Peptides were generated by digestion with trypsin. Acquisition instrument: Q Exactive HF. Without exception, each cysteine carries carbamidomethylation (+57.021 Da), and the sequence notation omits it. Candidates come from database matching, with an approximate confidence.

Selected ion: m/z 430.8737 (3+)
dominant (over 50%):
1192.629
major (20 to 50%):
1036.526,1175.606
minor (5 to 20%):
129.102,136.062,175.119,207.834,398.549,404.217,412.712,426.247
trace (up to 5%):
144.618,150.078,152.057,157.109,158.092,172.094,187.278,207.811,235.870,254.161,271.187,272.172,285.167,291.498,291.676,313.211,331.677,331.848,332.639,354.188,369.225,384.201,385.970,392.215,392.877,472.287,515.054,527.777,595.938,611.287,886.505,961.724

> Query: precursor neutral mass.
1289.599 Da, i.e. (m/z − 1.00728) × 3.

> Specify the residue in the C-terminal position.
R (arginine).

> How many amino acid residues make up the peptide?
Residues: 11.

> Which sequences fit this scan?
RAGS[Phospho]QERGPPR [very high]

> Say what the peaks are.
157.109 y1-H2O | 158.092 y1-NH3 | 175.119 y1 | 254.161 y2-H2O | 272.172 y2 | 285.167 b3 | 291.676 y5++ | 354.188 b4-H3PO4 | 369.225 y3 | 384.201 b7-H3PO4++ | 412.712 b8-H3PO4++ | 426.247 y4 | 611.287 b6-H3PO4 | 1036.526 y10-H3PO4

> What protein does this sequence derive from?
YLP motif-containing protein 1 (Ylpm1, D3YWX2), residues 1111 to 1121.

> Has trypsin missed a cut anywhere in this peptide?
2 missed: after R1 and R7.